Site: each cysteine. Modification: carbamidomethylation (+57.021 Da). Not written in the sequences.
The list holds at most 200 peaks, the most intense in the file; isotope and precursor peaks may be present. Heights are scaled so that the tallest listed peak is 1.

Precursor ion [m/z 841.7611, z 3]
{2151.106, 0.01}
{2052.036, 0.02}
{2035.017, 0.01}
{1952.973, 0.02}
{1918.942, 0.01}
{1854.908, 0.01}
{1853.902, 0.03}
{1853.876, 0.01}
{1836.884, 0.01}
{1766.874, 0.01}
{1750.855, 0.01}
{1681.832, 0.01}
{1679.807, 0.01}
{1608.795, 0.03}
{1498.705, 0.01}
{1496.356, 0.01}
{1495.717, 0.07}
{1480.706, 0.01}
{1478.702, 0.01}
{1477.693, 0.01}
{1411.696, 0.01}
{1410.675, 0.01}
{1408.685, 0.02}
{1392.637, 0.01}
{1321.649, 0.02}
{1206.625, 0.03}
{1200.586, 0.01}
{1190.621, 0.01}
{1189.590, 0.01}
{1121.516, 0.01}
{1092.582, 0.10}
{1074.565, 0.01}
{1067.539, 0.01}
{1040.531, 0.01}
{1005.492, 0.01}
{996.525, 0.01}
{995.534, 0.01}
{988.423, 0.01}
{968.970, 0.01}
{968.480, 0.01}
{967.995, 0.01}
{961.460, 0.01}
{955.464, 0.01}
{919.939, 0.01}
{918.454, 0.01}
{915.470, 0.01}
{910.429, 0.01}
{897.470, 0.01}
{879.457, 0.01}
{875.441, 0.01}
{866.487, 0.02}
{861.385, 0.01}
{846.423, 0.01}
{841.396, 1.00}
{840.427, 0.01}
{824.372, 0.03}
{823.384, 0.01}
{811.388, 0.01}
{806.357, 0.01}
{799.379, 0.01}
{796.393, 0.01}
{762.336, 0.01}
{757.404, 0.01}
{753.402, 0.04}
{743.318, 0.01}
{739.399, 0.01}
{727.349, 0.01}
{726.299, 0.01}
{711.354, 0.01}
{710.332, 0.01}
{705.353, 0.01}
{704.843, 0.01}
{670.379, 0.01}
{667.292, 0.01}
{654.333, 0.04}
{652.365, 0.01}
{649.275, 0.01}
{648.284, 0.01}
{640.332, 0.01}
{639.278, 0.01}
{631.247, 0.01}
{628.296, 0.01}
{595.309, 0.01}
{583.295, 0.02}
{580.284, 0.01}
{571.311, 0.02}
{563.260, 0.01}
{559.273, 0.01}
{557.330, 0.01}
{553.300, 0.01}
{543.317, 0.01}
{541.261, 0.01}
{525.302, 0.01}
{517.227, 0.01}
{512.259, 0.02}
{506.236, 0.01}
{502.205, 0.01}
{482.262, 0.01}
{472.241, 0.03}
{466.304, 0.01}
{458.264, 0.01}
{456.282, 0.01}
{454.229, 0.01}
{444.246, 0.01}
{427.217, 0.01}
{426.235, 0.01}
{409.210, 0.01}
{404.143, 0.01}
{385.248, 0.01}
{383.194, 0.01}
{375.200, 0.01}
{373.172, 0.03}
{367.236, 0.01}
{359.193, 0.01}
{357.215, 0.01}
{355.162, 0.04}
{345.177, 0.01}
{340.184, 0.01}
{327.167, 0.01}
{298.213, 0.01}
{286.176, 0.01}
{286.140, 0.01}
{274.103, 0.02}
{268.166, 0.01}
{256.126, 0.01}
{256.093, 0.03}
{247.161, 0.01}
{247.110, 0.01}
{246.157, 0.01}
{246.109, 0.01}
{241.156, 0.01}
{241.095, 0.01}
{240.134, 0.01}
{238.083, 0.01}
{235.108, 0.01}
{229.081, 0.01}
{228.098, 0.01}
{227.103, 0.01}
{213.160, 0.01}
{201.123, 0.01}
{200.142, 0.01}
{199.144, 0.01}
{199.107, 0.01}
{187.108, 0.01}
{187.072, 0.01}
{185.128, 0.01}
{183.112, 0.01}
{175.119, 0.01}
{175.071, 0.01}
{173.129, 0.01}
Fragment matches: 175.12 is y1 +R, 246.16 is y2 +A, 375.20 is y3 +E, 512.26 is y4 +H, 583.30 is y5 +A, 654.33 is y6 +A, 753.40 is y7 +V, 866.49 is y8 +I, 995.53 is y9 +E, 1092.58 is y10 +P, 1206.63 is y11 +N, 1321.65 is y12 +D, 1408.69 is y13 +S, 704.84 is y13 2+, 1495.72 is y14 +S, 1608.80 is y15 +I, 1766.87 is y17 +SA, 1853.90 is y18 +S, 1952.97 is y19 +V, 2052.04 is y20 +V, 2151.11 is y21 +V, 187.07 is b2 +DA, 274.10 is b3 +S, 373.17 is b4 +V, 472.24 is b5 +V, 571.31 is b6 +V, 670.38 is b7 +V, 757.40 is b8 +S, 1074.57 is y10-H2O, 1189.59 is y11-NH3, 796.39 is y15-NH3 2+, 1836.88 is y18-NH3, 918.45 is y18-H2O 2+, 968.48 is y19-NH3 2+, 2035.02 is y20-NH3, 1067.54 is y21-NH3 2+, 256.09 is b3-H2O, 355.16 is b4-H2O, 454.23 is b5-H2O, 553.30 is b6-H2O, 652.37 is b7-H2O, 739.40 is b8-H2O, 897.47 is b10-H2O, 246.11 is a3, 345.18 is a4, 444.25 is a5, 543.32 is a6, 173.13 is int IS-CO, 175.07 is int SS, 183.11 is int IS-H2O, 185.13 is int AI, 187.11 is int SV, 199.11 is int PE-CO, 199.14 is int VV, 201.12 is int IS, 213.16 is int IV, 227.10 is int PE, 268.17 is int SVV-H2O, 286.18 is int SVV, 298.21 is int VVV, 357.22 is int ASVV, 359.19 is int SSAI, 385.25 is int SVVV, 404.14 is int SSDN, 247.11 is a3 iso1, 247.16 is y2 iso1, 1854.91 is y18 iso1
Plausible peptides:
  DASVVVVSSAISSDNPEIVAAHEAR: 99%
Modifications: none
Elemental formula: C106H175N31O40
Monoisotopic mass: 2522.2613 Da
Precursor mass error: +0.1 ppm
Matched intensity: 40%
Bonds covered: 22 of 24
Species: Enterobacter cloacae

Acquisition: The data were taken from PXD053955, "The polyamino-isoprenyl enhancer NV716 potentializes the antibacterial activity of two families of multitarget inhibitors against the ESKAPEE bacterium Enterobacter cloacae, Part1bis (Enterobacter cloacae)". Organism: Enterobacter cloacae. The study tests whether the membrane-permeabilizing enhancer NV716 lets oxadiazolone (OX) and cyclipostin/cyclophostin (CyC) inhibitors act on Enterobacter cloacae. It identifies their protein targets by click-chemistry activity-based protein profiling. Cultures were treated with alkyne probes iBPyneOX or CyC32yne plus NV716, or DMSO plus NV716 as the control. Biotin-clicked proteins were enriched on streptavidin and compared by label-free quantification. Sample details: strain: ATCC 23355; material: cell lysate; extract: streptavidin enrichment of click-labelled proteins. Digestion of the proteins employed trypsin. Data acquired on Q Exactive Plus. These are deconvoluted peaks, so an ion of higher charge, the precursor included, can appear at its 1+ m/z.